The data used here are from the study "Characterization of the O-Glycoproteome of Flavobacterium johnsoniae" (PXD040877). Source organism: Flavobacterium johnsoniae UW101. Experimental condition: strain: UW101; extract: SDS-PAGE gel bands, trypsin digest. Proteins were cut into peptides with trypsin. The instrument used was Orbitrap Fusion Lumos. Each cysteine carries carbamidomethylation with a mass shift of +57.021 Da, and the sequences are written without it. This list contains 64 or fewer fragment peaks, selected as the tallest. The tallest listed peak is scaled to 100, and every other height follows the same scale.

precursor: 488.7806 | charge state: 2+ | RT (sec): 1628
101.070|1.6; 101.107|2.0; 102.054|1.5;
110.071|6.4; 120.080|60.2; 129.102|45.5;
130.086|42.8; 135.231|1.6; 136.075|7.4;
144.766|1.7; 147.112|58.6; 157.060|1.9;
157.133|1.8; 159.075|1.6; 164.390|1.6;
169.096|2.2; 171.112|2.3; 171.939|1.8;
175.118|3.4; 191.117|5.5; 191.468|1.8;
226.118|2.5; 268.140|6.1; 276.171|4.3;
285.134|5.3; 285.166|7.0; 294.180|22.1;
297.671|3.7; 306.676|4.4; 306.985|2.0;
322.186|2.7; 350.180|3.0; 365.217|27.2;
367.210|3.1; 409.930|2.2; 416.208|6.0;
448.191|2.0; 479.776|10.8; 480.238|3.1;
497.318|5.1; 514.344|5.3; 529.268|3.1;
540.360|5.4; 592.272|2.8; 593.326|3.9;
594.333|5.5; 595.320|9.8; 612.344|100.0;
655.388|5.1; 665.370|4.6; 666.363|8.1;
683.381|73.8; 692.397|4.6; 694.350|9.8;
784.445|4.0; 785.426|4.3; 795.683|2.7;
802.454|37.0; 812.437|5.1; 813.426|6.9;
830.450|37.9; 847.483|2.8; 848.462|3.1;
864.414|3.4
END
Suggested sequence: QRVLDAFK
Reliability: firm, 99%
Could also be: none
Modifications: none
Theoretical neutral mass: 975.5502 Da
Bond coverage: 6 of 7
Protein match: DEAD-box ATP-dependent RNA helicase RhpA (Fjoh_4573, A5FB52)
Order not fixed by the main ion series: Q1-R2
Fragment annotation:
b(5) 612.344
b(6) 683.381
imm F 120.080
y(1) 147.112
y(1)-H2O 129.102
y(1)-NH3 130.086
b(7) 830.450
a(7) 802.454
y(3) 365.217
y(2) 294.180
parent-H2O++ 479.776
b(5)-NH3 595.320
b(2) 285.166
b(7)-NH3 813.426
b(2)-NH3 268.140
b(5)-H2O 594.333
a(6) 655.388
b(4) 497.318
b(7)-H2O 812.437
y(6) 692.397
b(6)-H2O 665.370
b(5)++ 306.676
y(2)-H2O 276.171
y(5) 593.326
b(5)-H2O++ 297.671
b(3)-NH3 367.210
imm K 101.107
a(1) 101.070